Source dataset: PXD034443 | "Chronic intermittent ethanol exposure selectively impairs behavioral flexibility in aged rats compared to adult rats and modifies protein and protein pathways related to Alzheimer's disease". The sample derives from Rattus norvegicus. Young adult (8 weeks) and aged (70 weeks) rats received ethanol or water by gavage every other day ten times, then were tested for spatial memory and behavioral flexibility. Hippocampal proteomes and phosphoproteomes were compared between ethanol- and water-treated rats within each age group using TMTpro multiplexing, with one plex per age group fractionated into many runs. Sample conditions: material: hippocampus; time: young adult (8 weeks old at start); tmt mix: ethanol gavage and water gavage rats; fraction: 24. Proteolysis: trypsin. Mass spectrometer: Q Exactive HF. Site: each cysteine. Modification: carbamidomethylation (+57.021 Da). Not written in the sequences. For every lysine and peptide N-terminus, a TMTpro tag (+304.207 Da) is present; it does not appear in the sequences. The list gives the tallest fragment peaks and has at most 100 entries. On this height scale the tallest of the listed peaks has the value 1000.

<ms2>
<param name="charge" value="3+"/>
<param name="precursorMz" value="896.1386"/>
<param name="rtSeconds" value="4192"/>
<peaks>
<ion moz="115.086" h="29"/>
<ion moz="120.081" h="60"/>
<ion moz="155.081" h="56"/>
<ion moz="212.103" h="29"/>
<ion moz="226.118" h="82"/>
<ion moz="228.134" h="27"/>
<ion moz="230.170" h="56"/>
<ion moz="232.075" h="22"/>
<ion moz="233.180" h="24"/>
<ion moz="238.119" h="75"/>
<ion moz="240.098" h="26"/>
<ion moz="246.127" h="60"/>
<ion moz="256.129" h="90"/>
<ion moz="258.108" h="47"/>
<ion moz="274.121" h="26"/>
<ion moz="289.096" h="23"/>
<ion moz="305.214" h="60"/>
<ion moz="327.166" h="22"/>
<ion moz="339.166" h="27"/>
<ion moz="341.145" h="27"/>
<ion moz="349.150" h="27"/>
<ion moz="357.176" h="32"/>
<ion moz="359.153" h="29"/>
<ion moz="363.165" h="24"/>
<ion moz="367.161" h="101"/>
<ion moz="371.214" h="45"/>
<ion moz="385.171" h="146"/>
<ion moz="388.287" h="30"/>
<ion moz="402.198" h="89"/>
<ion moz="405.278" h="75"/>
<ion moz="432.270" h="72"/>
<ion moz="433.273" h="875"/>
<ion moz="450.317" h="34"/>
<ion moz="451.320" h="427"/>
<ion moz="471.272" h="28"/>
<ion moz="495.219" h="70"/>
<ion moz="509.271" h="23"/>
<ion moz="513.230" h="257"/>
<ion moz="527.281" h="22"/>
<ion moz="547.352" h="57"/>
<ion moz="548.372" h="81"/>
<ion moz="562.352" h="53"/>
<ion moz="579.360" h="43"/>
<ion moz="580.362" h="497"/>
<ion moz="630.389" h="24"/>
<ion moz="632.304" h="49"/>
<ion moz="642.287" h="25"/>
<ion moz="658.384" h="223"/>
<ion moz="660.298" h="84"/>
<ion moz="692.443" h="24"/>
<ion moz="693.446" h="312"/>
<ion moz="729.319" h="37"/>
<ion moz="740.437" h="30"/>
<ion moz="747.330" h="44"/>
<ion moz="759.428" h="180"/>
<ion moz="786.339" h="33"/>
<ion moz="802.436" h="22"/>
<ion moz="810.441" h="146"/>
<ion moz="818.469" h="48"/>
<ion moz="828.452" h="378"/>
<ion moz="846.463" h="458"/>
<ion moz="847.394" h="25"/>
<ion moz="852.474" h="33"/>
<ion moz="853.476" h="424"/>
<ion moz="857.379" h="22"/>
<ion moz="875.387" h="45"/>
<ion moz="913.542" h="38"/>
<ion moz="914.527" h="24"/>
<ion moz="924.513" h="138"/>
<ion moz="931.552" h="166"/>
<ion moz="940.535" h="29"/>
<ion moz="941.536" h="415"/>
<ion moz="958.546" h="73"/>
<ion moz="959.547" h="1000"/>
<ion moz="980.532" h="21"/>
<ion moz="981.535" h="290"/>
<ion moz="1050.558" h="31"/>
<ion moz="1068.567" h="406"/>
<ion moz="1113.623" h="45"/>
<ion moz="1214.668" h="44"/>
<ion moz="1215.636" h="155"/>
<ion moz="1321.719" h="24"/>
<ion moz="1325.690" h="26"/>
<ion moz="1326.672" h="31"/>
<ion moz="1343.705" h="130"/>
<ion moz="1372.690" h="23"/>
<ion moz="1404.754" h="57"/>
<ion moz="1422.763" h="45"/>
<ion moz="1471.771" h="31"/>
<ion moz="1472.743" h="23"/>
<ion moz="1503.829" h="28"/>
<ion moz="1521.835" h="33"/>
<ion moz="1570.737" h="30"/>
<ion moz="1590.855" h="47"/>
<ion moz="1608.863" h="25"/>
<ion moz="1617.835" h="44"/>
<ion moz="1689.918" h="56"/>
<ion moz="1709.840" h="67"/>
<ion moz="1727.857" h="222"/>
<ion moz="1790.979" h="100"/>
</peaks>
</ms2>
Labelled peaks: {"451.32": "y1", "580.36": "y2", "693.45": "y3", "853.48": "y4", "924.51": "y5", "981.54": "y6", "1068.57": "y7", "1215.64": "y8", "1472.74": "y10", "1727.86": "y13", "433.27": "b1", "658.38": "b3", "759.43": "b4", "846.46": "b5", "959.55": "b6", "1113.62": "b8", "1214.67": "b9", "1343.71": "b10", "1471.77": "b11", "562.35": "y2-H2O", "1050.56": "y7-H2O", "1709.84": "y13-H2O", "828.45": "b5-H2O", "941.54": "b6-H2O", "1325.69": "b10-H2O", "405.28": "a1", "630.39": "a3", "818.47": "a5", "931.55": "a6", "155.08": "PG internal", "226.12": "PQ internal", "232.08": "AC internal", "238.12": "PGT-H2O internal", "240.10": "EQ-H2O internal", "246.13": "CL-CO internal", "256.13": "PGT internal", "258.11": "EQ internal", "274.12": "CL internal", "289.10": "GAC internal", "327.17": "PQT internal", "341.15": "TEQ-H2O internal", "359.15": "TEQ internal", "363.17": "QFS internal", "385.17": "PGTE internal", "513.23": "PGTEQ internal", "527.28": "PQTSL internal", "660.30": "PGTEQF internal", "120.08": "imm. F", "305.21": "whole tag"}
First choice: QPQTSLPGTEQFSGACLEK (prob. 99%)
Mods: only the fixed ones
Elemental formula: C104[13C]14H190N26[15N]4O38S
Calculated mass: 2685.3929 Da
Mass error: +0.4 ppm
Protein match: Microtubule-actin cross-linking factor 1 (Macf1, D3ZHV2)
Measured neutral mass: 2685.394 Da